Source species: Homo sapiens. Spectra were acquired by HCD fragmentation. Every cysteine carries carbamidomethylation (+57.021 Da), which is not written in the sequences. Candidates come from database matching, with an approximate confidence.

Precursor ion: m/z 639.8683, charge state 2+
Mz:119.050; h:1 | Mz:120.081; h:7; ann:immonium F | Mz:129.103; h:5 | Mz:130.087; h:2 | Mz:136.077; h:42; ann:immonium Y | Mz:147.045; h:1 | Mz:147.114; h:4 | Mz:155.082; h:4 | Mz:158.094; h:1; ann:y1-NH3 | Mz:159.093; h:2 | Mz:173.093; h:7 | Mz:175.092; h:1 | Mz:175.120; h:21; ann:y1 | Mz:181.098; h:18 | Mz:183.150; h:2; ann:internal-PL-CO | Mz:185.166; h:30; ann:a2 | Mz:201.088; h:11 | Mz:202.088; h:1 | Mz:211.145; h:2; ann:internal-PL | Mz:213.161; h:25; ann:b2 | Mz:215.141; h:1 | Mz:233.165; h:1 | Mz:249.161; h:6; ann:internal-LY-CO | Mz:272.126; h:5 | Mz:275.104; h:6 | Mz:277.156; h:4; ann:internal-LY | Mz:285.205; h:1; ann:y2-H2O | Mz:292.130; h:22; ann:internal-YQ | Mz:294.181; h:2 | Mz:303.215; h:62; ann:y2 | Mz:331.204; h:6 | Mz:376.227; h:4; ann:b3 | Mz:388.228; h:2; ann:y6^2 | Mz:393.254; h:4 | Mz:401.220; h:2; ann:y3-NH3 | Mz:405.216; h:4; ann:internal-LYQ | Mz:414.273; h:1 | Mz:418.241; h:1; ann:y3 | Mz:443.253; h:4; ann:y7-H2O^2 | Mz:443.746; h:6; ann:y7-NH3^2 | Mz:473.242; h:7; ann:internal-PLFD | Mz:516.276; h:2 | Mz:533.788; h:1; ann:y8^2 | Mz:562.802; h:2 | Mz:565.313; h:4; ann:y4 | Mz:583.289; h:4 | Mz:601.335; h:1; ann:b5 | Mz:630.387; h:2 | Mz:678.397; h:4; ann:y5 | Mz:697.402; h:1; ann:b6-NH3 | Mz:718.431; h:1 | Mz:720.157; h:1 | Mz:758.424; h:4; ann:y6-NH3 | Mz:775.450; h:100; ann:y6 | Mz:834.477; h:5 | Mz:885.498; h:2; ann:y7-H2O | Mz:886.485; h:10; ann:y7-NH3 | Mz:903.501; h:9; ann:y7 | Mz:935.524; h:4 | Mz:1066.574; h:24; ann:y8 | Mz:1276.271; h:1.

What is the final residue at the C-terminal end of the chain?
Residue: arginine (R).

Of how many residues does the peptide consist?
10 amino acid residues.

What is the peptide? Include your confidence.
VLYQPLFDKR
Est. probability: 99%
Alternative assignments: none found

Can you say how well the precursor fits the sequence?
The deviation from the calculated m/z of 639.8639 is +6.9 ppm.

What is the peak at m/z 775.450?
The peak at m/z 775.450 is y6: the last 6 residues (PLFDKR), charge 1+.

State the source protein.
Nucleosome assembly protein 1-like 1 (NAP1L1, P55209), residues 108 to 117.

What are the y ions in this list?
y1, y2, y3, y4, y5, y6, y7 and y8.